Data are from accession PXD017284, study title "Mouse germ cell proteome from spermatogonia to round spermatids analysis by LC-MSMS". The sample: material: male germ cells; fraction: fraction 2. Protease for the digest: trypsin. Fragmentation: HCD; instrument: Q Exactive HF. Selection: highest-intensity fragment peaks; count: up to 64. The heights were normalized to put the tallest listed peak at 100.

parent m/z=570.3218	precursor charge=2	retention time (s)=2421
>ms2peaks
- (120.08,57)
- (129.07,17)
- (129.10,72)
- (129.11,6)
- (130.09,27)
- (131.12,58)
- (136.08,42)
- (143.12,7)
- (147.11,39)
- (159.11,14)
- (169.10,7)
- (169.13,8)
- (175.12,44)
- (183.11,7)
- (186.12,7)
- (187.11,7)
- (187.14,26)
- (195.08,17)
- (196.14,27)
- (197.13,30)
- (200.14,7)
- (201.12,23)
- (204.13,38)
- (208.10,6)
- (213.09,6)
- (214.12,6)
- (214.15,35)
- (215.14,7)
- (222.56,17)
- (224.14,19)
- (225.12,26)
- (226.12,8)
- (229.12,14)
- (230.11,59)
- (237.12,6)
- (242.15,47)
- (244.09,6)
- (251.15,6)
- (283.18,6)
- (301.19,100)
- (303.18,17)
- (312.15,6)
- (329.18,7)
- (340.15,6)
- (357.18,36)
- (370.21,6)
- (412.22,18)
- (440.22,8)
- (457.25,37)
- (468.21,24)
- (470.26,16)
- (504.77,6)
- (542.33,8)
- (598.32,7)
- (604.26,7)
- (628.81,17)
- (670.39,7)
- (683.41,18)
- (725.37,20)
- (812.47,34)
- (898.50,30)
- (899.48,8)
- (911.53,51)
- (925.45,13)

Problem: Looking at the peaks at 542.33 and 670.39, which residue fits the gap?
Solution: The spacing of 128.06 matches glutamine (Q), whose residue mass is 128.06.

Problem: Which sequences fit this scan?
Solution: LQN[+0.9840]LQLQPGK
Match confidence: secure
Other contenders: none found

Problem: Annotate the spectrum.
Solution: y1-H2O (129.10); y1-NH3 (130.09); y1 (147.11); y2-H2O (186.12); y2-NH3 (187.11); y2 (204.13); a2 (214.15); b2-H2O (224.14); b2-NH3 (225.12); b2 (242.15); y3-H2O (283.18); y3 (301.19); a3 (329.18); b3-NH3 (340.15); b3 (357.18); internal-QLQ (370.21); y4-NH3 (412.22); b4 (470.26); y5 (542.33); b5 (598.32); y6 (670.39); y8 (898.50)

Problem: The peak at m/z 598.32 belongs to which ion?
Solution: m/z 598.32 represents b5, namely the first 5 residues (LQNLQ), charge 1+.

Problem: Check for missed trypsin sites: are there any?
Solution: Missed cleavages: none.

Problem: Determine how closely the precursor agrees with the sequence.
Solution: The mass error is -4.9 ppm, as the calculated m/z is 570.3246.